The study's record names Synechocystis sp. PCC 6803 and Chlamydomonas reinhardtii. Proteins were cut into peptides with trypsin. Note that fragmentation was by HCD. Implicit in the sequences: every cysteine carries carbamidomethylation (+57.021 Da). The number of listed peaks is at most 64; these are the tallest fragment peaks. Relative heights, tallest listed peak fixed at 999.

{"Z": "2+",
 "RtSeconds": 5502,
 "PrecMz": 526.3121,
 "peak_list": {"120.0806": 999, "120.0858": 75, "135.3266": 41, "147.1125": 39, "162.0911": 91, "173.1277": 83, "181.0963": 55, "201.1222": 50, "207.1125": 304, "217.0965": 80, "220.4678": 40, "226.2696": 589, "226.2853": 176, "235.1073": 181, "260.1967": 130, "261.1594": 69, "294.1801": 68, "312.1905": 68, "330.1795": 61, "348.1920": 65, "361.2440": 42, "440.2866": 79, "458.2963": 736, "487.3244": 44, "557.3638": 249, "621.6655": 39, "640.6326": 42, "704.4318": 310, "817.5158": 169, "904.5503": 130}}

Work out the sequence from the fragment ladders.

Precursor at m/z 526.3121 and 2+, hence neutral mass 1050.610 Da.

y ladder, starting at 19.018 for water plus a proton, read from the C-terminus:
y1 147.1125: +128.0947 = K
y2 260.1967: +113.0842 = L/I
y3 361.2440: +101.0473 = T
y4 458.2963: +97.0523 = P
y5 557.3638: +99.0675 = V
y6 704.4318: +147.0680 = F
y7 817.5158: +113.0840 = L/I
y8 904.5503: +87.0345 = S
Last y ion to MH+: 147.07 = F

b ions read from the N-terminal end; the starting point is a proton (1.007):
b2 235.1073: +234.1000 = maybe A + Y, or F + S, or H + P; order not shown
b3 348.1920: +113.0847 = L/I

The matched sequence, FSLFVPTIK, has a theoretical mass of 1050.611 Da. The masses do not tell L from I, so that choice is not read from the ladders.

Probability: 0.99
Annotated peaks: y1+ 147.11 | y2+ 260.20 | y3+ 361.24 | y4+ 458.30 | y5+ 557.36 | y6+ 704.43 | y7+ 817.52 | y8+ 904.55 | b2+ 235.11 | b3+ 348.19 | y4-H2O+ 440.29 | b2-H2O+ 217.10 | b3-H2O+ 330.18 | a2+ 207.11 | internal SL-CO 173.13 | internal SL 201.12 | internal LF 261.16 | internal PTI-H2O 294.18 | internal PTI 312.19 | imm. F 120.08